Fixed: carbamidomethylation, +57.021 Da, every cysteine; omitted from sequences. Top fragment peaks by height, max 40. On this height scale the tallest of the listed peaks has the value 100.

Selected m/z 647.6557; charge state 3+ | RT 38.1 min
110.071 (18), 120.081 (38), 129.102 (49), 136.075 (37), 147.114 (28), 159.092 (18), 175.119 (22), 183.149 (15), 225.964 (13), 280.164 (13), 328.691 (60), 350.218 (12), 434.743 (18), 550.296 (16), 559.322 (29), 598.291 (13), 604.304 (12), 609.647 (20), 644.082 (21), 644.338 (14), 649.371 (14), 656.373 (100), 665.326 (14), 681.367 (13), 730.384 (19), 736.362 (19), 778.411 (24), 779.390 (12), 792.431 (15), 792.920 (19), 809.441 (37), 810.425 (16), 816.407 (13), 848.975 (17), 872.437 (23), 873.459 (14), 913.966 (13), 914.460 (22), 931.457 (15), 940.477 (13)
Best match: LVHMSLQMESEPPSSLR
ID confidence: very strong, 99%
Molecular formula: C82H137N23O27S2
Monoisotopic mass: 1939.9496 Da
Intensity explained: 34%
Bonds covered: 6 of 16
Stretches of unproven order: L1-H3, M4-Q7, E9-E11, P13-L16
Ion assignments: imm(H) at 110.071 | y_1 at 175.119 | y_5++ at 280.164 | y_6++ at 328.691 | b_3 at 350.218 | y_5 at 559.322 | y_6 at 656.373 | b_7 at 809.441 | b_8 at 940.477

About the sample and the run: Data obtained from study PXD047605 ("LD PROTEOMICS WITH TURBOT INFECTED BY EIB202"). Biological source: Scophthalmus maximus. The proteins had been digested by trypsin. MS instrument: Q Exactive HF | fragmentation: HCD.